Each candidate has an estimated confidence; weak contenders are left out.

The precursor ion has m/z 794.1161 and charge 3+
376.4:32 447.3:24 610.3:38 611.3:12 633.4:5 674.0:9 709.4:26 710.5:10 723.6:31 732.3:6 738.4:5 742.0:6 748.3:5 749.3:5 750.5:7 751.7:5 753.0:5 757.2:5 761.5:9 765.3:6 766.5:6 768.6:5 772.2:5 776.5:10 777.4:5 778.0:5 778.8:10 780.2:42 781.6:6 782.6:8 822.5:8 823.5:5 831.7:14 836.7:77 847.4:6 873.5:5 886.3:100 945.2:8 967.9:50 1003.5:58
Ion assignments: 376.4 (y1 +K[TMT6plex]), 447.3 (y2 +A), 610.3 (y3 +Y), 709.4 (y4 +V), 822.5 (y5 +I), 674.0 (b10^2+), 723.6 (b11^2+ +V), 780.2 (b12^2+ +L), 836.7 (b13^2+ +I), 886.3 (b14^2+ +V), 967.9 (b15^2+ +Y), 1003.5 (b16^2+ +A), 873.5 (b5-18), 611.3 (y3 M+1), 710.5 (y4 M+1), 823.5 (y5 M+1)
Matches:
1. [TMT6plex]-FWITNGPDADVLIVYAK[TMT6plex], highly likely
Molecular formula: C108[13C]8H176N22[15N]2O29
Calculated monoisotopic mass: 2379.3244 Da
Precursor error: +0.9 ppm
Share of listed intensity explained: 77%
Cleavages seen: 7 of 16
Organism: Homo sapiens
Observed mass: 2379.326 Da

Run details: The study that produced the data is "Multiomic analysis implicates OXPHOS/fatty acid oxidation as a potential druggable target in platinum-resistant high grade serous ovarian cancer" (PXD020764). Biological source: Homo sapiens. Experimental condition: material: cells; health: high grade serous ovarian cancer; extract: acetyl-lysine peptide enrichment (acetylome); multiplexed conditions: cell line pairs (platinum-sensitive and resistant), carboplatin 8 h, 24 h or vehicle, plus bridge channel. Cleaved with trypsin. Data were collected with CID fragmentation on Orbitrap Fusion. The fragment scans are low resolution (about ±0.5 m/z).